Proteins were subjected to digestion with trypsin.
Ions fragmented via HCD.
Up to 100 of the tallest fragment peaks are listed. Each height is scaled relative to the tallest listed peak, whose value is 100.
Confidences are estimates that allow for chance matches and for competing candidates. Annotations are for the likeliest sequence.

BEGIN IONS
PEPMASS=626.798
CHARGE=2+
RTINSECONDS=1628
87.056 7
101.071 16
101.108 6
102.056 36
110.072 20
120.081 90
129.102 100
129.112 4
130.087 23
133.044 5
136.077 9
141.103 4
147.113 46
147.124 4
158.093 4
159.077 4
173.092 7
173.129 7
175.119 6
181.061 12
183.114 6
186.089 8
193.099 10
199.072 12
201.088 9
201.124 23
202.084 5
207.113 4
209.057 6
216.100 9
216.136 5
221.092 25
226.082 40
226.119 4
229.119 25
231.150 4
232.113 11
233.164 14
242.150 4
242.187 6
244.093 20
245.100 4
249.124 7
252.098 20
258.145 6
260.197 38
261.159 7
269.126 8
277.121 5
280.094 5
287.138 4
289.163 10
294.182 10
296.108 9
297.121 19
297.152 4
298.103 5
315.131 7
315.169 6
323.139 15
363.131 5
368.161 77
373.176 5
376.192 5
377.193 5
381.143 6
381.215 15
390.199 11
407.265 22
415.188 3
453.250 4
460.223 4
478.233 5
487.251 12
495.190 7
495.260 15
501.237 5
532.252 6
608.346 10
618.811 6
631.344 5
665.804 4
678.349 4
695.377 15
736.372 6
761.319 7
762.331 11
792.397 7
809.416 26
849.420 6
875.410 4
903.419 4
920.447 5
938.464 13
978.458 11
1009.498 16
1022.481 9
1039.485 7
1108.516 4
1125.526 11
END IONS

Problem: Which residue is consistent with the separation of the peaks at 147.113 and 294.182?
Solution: Between the peaks lies a gap of 147.069, matching phenylalanine (F), for which the residue mass is 147.068.

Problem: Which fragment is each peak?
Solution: Imm-N at 87.06, Imm-K at 101.11, a1 at 102.06, Imm-F at 120.08, y1-18 at 129.10, y1-17 at 130.09, y1 at 147.11, a2 at 216.10, b2-18 at 226.08, b2 at 244.09, a3 at 287.14, y2 at 294.18, b3-18 at 297.12, b3-17 at 298.10, b3 at 315.13, int. NSL at 315.17, y3 at 381.22, y4-17 at 478.23, y4 at 495.26, y5 at 608.35, y6-17 at 678.35, y6 at 695.38, y7-17 at 792.40, y7 at 809.42, y8-18 at 920.45, y8 at 938.46, y9 at 1009.50

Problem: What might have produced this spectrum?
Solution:
1) ENAENSLNSFK: 0.99